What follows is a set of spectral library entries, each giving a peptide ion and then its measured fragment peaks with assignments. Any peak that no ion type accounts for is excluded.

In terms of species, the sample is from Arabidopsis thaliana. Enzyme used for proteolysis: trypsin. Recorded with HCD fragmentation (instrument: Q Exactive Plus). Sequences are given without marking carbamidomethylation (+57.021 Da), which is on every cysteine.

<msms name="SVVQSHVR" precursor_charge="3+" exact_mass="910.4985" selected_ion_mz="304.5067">
<mz_values>110.072 158.092 159.113 175.119 187.108 206.127 225.099 228.135 274.188 324.167 411.246 481.253 498.279 608.323 609.312 626.337</mz_values>
<intensity_values>0.17 0.07 1.00 0.40 0.07 0.06 0.14 0.06 0.13 0.05 0.11 0.04 0.50 0.05 0.10 0.25</intensity_values>
<annotation>"imm H" "y1-17" "a2" "y1" "b2" "y3(2+)" "int. SH" "int. VQ" "y2" "int. SHV" "y3" "y4-17" "y4" "y5-18" "y5-17" "y5"</annotation>
</msms>
Confidence: high